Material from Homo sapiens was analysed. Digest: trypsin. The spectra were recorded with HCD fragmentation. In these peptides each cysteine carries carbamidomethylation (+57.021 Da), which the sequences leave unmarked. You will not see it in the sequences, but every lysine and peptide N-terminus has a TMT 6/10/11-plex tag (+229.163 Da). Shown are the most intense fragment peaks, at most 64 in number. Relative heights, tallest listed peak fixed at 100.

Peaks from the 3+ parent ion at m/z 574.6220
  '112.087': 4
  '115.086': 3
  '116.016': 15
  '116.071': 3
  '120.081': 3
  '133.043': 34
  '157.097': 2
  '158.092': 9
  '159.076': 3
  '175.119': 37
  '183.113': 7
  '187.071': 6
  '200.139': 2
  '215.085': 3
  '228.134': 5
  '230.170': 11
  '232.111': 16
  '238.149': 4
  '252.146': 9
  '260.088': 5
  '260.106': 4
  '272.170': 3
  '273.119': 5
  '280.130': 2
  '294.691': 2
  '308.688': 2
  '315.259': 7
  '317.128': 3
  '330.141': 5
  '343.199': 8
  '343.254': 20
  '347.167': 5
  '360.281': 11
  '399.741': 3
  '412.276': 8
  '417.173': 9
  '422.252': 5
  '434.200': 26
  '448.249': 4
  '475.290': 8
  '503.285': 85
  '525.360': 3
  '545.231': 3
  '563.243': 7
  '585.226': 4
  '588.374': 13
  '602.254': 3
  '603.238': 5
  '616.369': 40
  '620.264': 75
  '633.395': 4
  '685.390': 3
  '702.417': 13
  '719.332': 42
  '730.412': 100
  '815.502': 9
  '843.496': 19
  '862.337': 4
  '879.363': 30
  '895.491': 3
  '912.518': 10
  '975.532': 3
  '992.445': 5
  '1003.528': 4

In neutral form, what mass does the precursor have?
1720.844 Da. Working: subtract the proton mass 1.00728 from the m/z, then multiply by 3.

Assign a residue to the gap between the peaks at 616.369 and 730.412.
Subtraction gives 114.043, which matches the residue mass of asparagine (N) (114.043).

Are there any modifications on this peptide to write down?
No reportable modification.

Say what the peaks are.
y1 175.119, y3 347.167, y4 434.200, y5 563.243, y6 620.264, y7 719.332, y8 879.363, y9 992.445, b1 343.254, b2 503.285, b3 616.369, b4 730.412, b5 843.496, b6 1003.528, y1-17 158.092, y2-17 273.119, y3-17 330.141, y4-17 417.173, y5-18 545.231, y6-18 602.254, y6-17 603.238, y8-17 862.337, a1 315.259, a2 475.290, a3 588.374, a4 702.417, a5 815.502, a6 975.532, VG internal 157.097, GE-28 internal 159.076, GE internal 187.071, LN-28 internal 200.139, LN internal 228.134, CV-28 internal 232.111, SGD internal 260.088, CV internal 260.106, CVG internal 317.128, imm. R-17 112.087, imm. C(cam) 133.043, intact tag 230.170

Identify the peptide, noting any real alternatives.
LCLNICVGESGDR (confident)

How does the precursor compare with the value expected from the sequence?
The error is +0.1 ppm relative to the theoretical m/z of 574.6219.

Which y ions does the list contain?
y1, y3, y4, y5, y6, y7, y8 and y9.